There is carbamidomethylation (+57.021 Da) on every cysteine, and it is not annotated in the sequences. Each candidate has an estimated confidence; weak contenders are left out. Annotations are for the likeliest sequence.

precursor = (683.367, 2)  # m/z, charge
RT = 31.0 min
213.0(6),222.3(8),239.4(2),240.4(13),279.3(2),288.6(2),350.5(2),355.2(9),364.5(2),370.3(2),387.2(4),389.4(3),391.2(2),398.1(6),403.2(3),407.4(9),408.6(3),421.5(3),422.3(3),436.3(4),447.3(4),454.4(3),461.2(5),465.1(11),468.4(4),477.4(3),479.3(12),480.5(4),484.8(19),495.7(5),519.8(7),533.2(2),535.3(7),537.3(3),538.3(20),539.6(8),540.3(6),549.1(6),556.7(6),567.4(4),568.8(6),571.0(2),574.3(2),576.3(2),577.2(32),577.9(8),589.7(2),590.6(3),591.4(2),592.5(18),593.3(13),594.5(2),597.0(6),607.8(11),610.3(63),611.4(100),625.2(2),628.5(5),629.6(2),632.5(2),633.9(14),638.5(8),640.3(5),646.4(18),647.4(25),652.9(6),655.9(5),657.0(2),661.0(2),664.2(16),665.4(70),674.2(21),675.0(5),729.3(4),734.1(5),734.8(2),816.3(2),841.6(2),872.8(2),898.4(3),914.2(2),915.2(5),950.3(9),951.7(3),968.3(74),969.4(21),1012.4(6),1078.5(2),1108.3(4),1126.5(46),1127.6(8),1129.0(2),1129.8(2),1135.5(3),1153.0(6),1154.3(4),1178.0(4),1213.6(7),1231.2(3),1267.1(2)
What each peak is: 240.4 y2 | 355.2 y3 | 468.4 y4 | 968.3 y8 | 484.8 y8^2 | 577.2 y10^2 | 633.9 y11^2 | 898.4 b8 | 1126.5 b10 | 1213.6 b11 | 1078.5 y9-H2O | 477.4 b5-H2O | 370.3 a4 | 674.2 precursor-H2O^2 | 969.4 y8 isotope | 1127.6 b10 isotope
Likeliest peptide: VLGQPHHELDSK(+6.02)
Match confidence: 99%
Modifications: a heavy SILAC label on K12; Share of listed intensity explained: 29%; Bond coverage: 7 of 11; Neutral mass: 1364.719 Da; Order not shown by the fragments: G3-Q4, P5-E8

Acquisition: Source organism: Mus musculus. Conditions of this sample: strain: TtT/GF; material: cultured cells; silac mix: vehicle (light) and SB431542 TGFβ receptor I inhibitor (heavy); fraction: fraction 13. The proteins had been digested by trypsin. The measurements were made on LTQ Orbitrap. Fragment tolerance: 0.5 m/z.